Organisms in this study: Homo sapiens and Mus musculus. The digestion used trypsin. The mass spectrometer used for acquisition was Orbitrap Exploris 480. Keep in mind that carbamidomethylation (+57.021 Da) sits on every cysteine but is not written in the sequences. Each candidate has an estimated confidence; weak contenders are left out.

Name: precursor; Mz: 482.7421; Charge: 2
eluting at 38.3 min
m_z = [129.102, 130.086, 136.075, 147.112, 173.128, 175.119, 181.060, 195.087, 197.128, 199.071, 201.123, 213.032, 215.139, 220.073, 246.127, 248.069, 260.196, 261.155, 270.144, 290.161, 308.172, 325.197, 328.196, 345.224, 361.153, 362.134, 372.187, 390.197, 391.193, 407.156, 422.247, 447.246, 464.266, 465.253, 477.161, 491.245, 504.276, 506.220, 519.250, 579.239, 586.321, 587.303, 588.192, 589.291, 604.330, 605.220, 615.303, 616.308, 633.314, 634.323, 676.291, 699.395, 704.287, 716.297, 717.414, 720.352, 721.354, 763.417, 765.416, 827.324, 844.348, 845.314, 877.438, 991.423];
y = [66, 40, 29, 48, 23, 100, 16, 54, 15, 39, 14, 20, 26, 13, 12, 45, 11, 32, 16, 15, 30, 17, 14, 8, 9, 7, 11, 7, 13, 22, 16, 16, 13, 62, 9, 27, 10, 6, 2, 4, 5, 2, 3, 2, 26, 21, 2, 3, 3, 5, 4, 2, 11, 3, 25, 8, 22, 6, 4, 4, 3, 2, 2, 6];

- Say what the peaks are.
  129.10 y1-H2O, 130.09 y1-NH3, 147.11 y1, 220.07 a2, 246.13 y4²⁺, 248.07 b2, 261.16 y2, 361.15 b3, 372.19 y3-H2O, 390.20 y3, 491.25 y4, 586.32 y5-H2O, 587.30 y5-NH3, 604.33 y5, 717.41 y6, 877.44 y7

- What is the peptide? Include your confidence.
  SCLLTENK
Estimated probability: 99%

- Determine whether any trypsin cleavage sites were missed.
  None.